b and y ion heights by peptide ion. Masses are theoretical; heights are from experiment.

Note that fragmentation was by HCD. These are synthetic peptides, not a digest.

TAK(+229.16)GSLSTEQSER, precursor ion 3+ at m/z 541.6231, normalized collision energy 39
mz=173.092 int=17 "b2"
mz=175.119 int=53 "y1"
mz=265.679 int=6 "b3^2+"
mz=304.162 int=7 "y2"
mz=337.705 int=2 "b5^2+"
mz=375.175 int=2 "y6^2+"
mz=391.194 int=17 "y3"
mz=394.247 int=1 "b6^2+"
mz=519.252 int=40 "y4"
mz=530.350 int=18 "b3"
mz=587.371 int=11 "b4"
mz=648.295 int=32 "y5"
mz=674.403 int=21 "b5"
mz=725.889 int=24 "y11^2+"
mz=749.342 int=43 "y6"
mz=761.407 int=5 "y12^2+"
mz=787.488 int=3 "b6"
mz=836.374 int=100 "y7"
mz=874.520 int=2 "b7"
mz=949.458 int=26 "y8"
mz=1036.491 int=7 "y9"
mz=1093.512 int=9 "y10"

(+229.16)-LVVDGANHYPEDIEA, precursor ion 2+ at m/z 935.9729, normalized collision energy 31
mz=219.098 int=4 "y2"
mz=343.254 int=28 "b1"
mz=442.323 int=20 "b2"
mz=447.209 int=4 "y4"
mz=518.293 int=100 "b8^2+"
mz=541.391 int=14 "b3"
mz=599.825 int=65 "b9^2+"
mz=656.418 int=60 "b4"
mz=673.304 int=85 "y6"
mz=712.872 int=10 "b11^2+"
mz=770.386 int=76 "b12^2+"
mz=784.477 int=21 "b6"
mz=826.928 int=21 "b13^2+"
mz=836.367 int=21 "y7"
mz=891.449 int=22 "b14^2+"
mz=898.520 int=84 "b7"
mz=1035.578 int=73 "b8"
mz=1198.642 int=59 "b9"
mz=1215.528 int=7 "y11"

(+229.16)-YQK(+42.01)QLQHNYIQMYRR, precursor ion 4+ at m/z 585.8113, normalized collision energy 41
mz=175.119 int=90 "y1"
mz=313.166 int=2 "y4^2+"
mz=331.220 int=5 "y2"
mz=346.202 int=31 "b3^2+"
mz=377.195 int=4 "y5^2+"
mz=393.234 int=57 "b1"
mz=427.549 int=9 "y9^3+"
mz=433.737 int=7 "y6^2+"
mz=494.283 int=9 "y3"
mz=515.269 int=19 "y7^2+"
mz=521.292 int=100 "b2"
mz=572.290 int=42 "y8^2+"
mz=599.333 int=4 "b7^2+"
mz=625.324 int=6 "y4"
mz=640.819 int=46 "y9^2+"
mz=656.354 int=11 "b8^2+"
mz=691.398 int=49 "b3"
mz=704.849 int=17 "y10^2+"
mz=737.886 int=3 "b9^2+"
mz=753.382 int=10 "y5"
mz=761.391 int=13 "y11^2+"
mz=819.456 int=40 "b4"
mz=825.420 int=4 "y12^2+"
mz=866.466 int=3 "y6"
mz=910.473 int=2 "y13^2+"
mz=932.540 int=8 "b5"
mz=1029.530 int=2 "y7"
mz=1060.599 int=6 "b6"
mz=1083.559 int=3 "b14^2+"
mz=1143.573 int=4 "y8"

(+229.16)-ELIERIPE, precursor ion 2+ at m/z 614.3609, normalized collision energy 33
mz=245.113 int=70 "y2"
mz=358.197 int=6 "y3"
mz=359.213 int=25 "b1"
mz=435.766 int=100 "b5^2+"
mz=472.297 int=16 "b2"
mz=492.308 int=35 "b6^2+"
mz=514.298 int=17 "y4"
mz=540.834 int=16 "b7^2+"
mz=585.381 int=25 "b3"
mz=643.341 int=6 "y5"
mz=714.424 int=18 "b4"
mz=756.425 int=12 "y6"
mz=869.509 int=21 "y7"
mz=870.525 int=10 "b5"
mz=983.609 int=3 "b6"

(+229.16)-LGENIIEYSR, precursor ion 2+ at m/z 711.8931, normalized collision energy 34
mz=175.119 int=100 "y1"
mz=262.151 int=23 "y2"
mz=343.254 int=74 "b1"
mz=400.276 int=16 "b2"
mz=425.214 int=85 "y3"
mz=529.318 int=30 "b3"
mz=554.257 int=10 "y4"
mz=643.361 int=47 "b4"
mz=667.341 int=10 "y5"
mz=756.445 int=53 "b5"
mz=780.425 int=4 "y6"
mz=869.529 int=18 "b6"
mz=894.468 int=9 "y7"
mz=998.572 int=23 "b7"
mz=1023.511 int=2 "y8"
mz=1080.532 int=16 "y9"
mz=1161.635 int=3 "b8"
mz=1248.667 int=9 "b9"

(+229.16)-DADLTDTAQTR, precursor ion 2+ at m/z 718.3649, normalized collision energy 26
mz=175.119 int=14 "y1"
mz=276.167 int=3 "y2"
mz=345.197 int=20 "b1"
mz=404.225 int=1 "y3"
mz=416.234 int=8 "b2"
mz=475.262 int=3 "y4"
mz=531.261 int=60 "b3"
mz=576.310 int=100 "y5"
mz=644.345 int=9 "b4"
mz=691.337 int=4 "y6"
mz=792.385 int=7 "y7"
mz=860.420 int=66 "b6"
mz=905.469 int=36 "y8"
mz=961.468 int=5 "b7"
mz=1020.496 int=5 "y9"
mz=1032.505 int=6 "b8"
mz=1091.533 int=10 "y10"
mz=1261.611 int=5 "b10"

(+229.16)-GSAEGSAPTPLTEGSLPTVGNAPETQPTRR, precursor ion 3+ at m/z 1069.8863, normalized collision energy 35
mz=175.119 int=30 "y1"
mz=287.192 int=9 "b1"
mz=329.193 int=2 "y5^2+"
mz=331.220 int=2 "y2"
mz=374.224 int=12 "b2"
mz=379.717 int=21 "y6^2+"
mz=445.261 int=13 "b3"
mz=492.765 int=21 "y8^2+"
mz=528.283 int=11 "y9^2+"
mz=529.320 int=9 "y4"
mz=574.303 int=33 "b4"
mz=585.305 int=8 "y10^2+"
mz=613.815 int=12 "y11^2+"
mz=631.325 int=13 "b5"
mz=657.379 int=2 "y5"
mz=663.350 int=8 "y12^2+"
mz=713.873 int=2 "y13^2+"
mz=718.357 int=42 "b6"
mz=758.427 int=8 "y6"
mz=762.400 int=52 "y14^2+"
mz=789.394 int=100 "b7"
mz=818.942 int=12 "y15^2+"
mz=862.458 int=6 "y16^2+"
mz=886.447 int=5 "b8"
mz=887.469 int=1 "y7"
mz=890.969 int=63 "y17^2+"
mz=955.490 int=5 "y18^2+"
mz=984.522 int=9 "y8"
mz=987.494 int=95 "b9"
mz=1006.014 int=9 "y19^2+"
mz=1055.559 int=87 "y9"
mz=1062.556 int=2 "y20^2+"
mz=1084.547 int=1 "b10"
mz=1111.082 int=26 "y21^2+"
mz=1161.606 int=3 "y22^2+"
mz=1169.602 int=7 "y10"
mz=1197.631 int=18 "b11"
mz=1210.132 int=43 "y23^2+"
mz=1226.624 int=8 "y11"
mz=1245.651 int=15 "y24^2+"
mz=1289.167 int=7 "y25^2+"
mz=1298.679 int=7 "b12"
mz=1317.678 int=38 "y26^2+"
mz=1325.692 int=3 "y12"
mz=1382.199 int=9 "y27^2+"
mz=1417.718 int=9 "y28^2+"
mz=1426.740 int=2 "y13"
mz=1427.722 int=14 "b13"
mz=1461.234 int=6 "y29^2+"
mz=1484.743 int=4 "b14"
mz=1517.270 int=15 "b29^2+"
mz=1523.792 int=16 "y14"
mz=1571.775 int=10 "b15"
mz=1684.859 int=11 "b16"
mz=1780.930 int=2 "y17"

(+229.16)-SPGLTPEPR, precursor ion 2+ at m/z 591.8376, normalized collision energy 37
mz=175.119 int=16 "y1"
mz=272.172 int=100 "y2"
mz=317.202 int=39 "b1"
mz=471.276 int=6 "b3"
mz=498.267 int=7 "y4"
mz=584.361 int=17 "b4"
mz=599.315 int=2 "y5"
mz=685.408 int=25 "b5"
mz=712.399 int=1 "y6"
mz=769.420 int=3 "y7"
mz=866.473 int=36 "y8"
mz=911.504 int=31 "b7"

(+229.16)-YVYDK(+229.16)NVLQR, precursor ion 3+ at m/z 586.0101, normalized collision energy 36
mz=175.119 int=63 "y1"
mz=303.178 int=7 "y2"
mz=393.234 int=36 "b1"
mz=416.262 int=9 "y3"
mz=492.302 int=32 "b2"
mz=493.819 int=83 "y6^2+"
mz=515.330 int=7 "y4"
mz=551.333 int=6 "y7^2+"
mz=564.329 int=34 "b5^2+"
mz=621.350 int=100 "b6^2+"
mz=629.373 int=8 "y5"
mz=632.864 int=20 "y8^2+"
mz=655.365 int=9 "b3"
mz=670.884 int=54 "b7^2+"
mz=682.398 int=28 "y9^2+"
mz=727.426 int=25 "b8^2+"
mz=770.392 int=38 "b4"
mz=791.456 int=25 "b9^2+"
mz=986.631 int=2 "y6"
mz=1101.658 int=2 "y7"
mz=1241.693 int=1 "b6"
mz=1264.721 int=4 "y8"
mz=1363.790 int=1 "y9"

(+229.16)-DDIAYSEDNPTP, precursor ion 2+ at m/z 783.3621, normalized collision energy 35
mz=116.071 int=30 "y1"
mz=217.118 int=7 "y2"
mz=314.171 int=14 "y3"
mz=345.197 int=12 "b1"
mz=460.224 int=53 "b2"
mz=573.308 int=42 "b3"
mz=644.345 int=100 "b4"
mz=807.409 int=81 "b5"
mz=894.441 int=27 "b6"
mz=1023.483 int=16 "b7"
mz=1138.510 int=58 "b8"
mz=1252.553 int=53 "b9"

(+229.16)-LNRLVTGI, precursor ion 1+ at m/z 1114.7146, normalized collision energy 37
mz=343.254 int=72 "b1"
mz=457.297 int=55 "b2"
mz=613.398 int=100 "b3"
mz=658.425 int=21 "y6"
mz=726.482 int=23 "b4"
mz=772.468 int=21 "y7"
mz=825.551 int=21 "b5"
mz=926.598 int=11 "b6"
mz=983.620 int=23 "b7"

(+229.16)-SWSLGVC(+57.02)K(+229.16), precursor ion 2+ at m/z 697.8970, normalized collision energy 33
mz=317.202 int=76 "b1"
mz=376.276 int=49 "y1"
mz=503.282 int=46 "b2"
mz=536.306 int=70 "y2"
mz=590.314 int=59 "b3"
mz=635.375 int=18 "y3"
mz=692.396 int=100 "y4"
mz=703.398 int=48 "b4"
mz=760.419 int=35 "b5"
mz=805.480 int=40 "y5"
mz=859.488 int=38 "b6"
mz=892.512 int=61 "y6"
mz=1019.518 int=8 "b7"
mz=1078.592 int=33 "y7"

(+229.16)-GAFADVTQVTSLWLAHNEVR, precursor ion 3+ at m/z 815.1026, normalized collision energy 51
mz=120.081 int=5 "immonium F"
mz=175.119 int=11 "y1"
mz=274.187 int=9 "y2"
mz=287.192 int=8 "b1"
mz=327.670 int=1 "y5^2+"
mz=358.229 int=18 "b2"
mz=403.230 int=1 "y3"
mz=505.297 int=25 "b3"
mz=517.273 int=3 "y4"
mz=576.334 int=17 "b4"
mz=654.332 int=3 "y5"
mz=691.361 int=100 "b5"
mz=725.369 int=4 "y6"
mz=790.430 int=11 "b6"
mz=838.453 int=3 "y7"
mz=891.477 int=5 "b7"
mz=1019.536 int=3 "b8"
mz=1024.532 int=1 "y8"